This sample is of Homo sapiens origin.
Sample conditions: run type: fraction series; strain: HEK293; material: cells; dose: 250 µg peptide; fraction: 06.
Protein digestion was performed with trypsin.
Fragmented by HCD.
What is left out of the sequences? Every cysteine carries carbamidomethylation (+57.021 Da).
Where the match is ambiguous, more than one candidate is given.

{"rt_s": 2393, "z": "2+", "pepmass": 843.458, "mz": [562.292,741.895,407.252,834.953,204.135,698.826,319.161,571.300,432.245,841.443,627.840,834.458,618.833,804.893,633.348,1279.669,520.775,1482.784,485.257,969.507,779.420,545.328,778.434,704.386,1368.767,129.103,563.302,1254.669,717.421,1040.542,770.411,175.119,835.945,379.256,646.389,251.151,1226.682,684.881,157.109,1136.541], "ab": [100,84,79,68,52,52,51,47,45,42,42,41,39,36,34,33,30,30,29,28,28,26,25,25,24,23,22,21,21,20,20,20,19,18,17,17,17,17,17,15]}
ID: RHIPEAHQATLLDGK - near certain, 99%
Modifications: none
Elemental formula: C73H120N24O22
Monoisotopic mass: 1684.9009 Da
Explained intensity: 79%
Bonds covered: 11 of 14
Protein: Biorientation of chromosomes in cell division protein 1-like 1 (BOD1L1, Q8NFC6)
Residues: 1364-1378
Organism: Homo sapiens
Neutral mass: 1684.901 Da
Stretches of unproven order: R1-I3, P4-E5
Peaks accounted for: y(2) 204.135, y(3) 319.161, y(4) 432.245, y(5) 545.328, y(7) 717.421, y(12) 1279.669, b(3) 407.252, b(5) 633.348, b(6) 704.386, b(7) 841.443, b(8) 969.507, b(8) 2+ 485.257, b(9) 1040.542, b(9) 2+ 520.775, b(10) 2+ 571.300, b(11) 1254.669, b(11) 2+ 627.840, b(13) 1482.784, b(13) 2+ 741.895, b(14) 2+ 770.411, y(1)-H2O 129.103, b(10)-H2O 2+ 562.292, b(11)-H2O 2+ 618.833, a(3) 379.256, a(11) 1226.682, precursor-H2O 2+ 834.458, precursor-NH3 2+ 834.953, int. HI 251.151